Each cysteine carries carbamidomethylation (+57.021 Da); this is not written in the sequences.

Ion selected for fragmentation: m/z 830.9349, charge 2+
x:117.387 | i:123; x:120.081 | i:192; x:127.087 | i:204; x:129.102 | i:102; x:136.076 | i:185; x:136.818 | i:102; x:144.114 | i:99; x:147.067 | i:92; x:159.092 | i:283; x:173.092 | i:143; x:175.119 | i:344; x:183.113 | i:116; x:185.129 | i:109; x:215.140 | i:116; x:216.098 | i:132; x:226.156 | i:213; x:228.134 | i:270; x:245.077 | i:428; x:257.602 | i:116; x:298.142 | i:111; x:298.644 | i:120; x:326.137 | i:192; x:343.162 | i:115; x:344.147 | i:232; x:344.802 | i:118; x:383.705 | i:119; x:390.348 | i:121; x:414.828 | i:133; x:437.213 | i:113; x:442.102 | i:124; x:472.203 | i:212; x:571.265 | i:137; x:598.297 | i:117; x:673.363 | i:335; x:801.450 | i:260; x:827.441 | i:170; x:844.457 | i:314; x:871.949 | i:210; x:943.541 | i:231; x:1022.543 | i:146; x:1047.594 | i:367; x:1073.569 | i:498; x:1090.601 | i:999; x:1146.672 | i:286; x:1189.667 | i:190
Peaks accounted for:
175.119,y1 +R
673.363,y5
844.457,y6 +K[Carbamyl]
1090.601,y8 +FV
1189.667,y9 +V
245.077,b2 +ED
344.147,b3 +V
472.203,b4 +Q
827.441,y6-NH3
1073.569,y8-NH3
326.137,b3-H2O
228.134,int VQ
343.162,int DVQ
120.081,immonium F
Shortlist:
1. EDVQVFVK[Carbamyl]EQLQR: probable, 90%
Theoretical neutral mass: 1659.8580 Da; Intensity explained: 48%; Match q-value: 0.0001; Source protein: Dihydrolipoyllysine-residue acetyltransferase component of pyruvate dehydrogenase complex (aceF, Q59638); Position in protein: 279-291; Observed mass: 1659.855 Da; Order taken from the database: E1-D2, F6-V7, E9-Q12

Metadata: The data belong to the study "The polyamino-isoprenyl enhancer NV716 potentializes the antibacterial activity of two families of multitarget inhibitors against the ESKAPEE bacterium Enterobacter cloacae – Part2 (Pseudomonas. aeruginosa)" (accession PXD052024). Sample from Pseudomonas aeruginosa BWHPSA046. The sample: strain: PAO1; material: total cell lysate; extract: streptavidin enrichment of desthiobiotin-clicked proteins. Digestion was done with trypsin. What were the spectra measured on? Q Exactive Plus. The peak lists were processed by MaxQuant, which moves fragments of known charge to their 1+ m/z.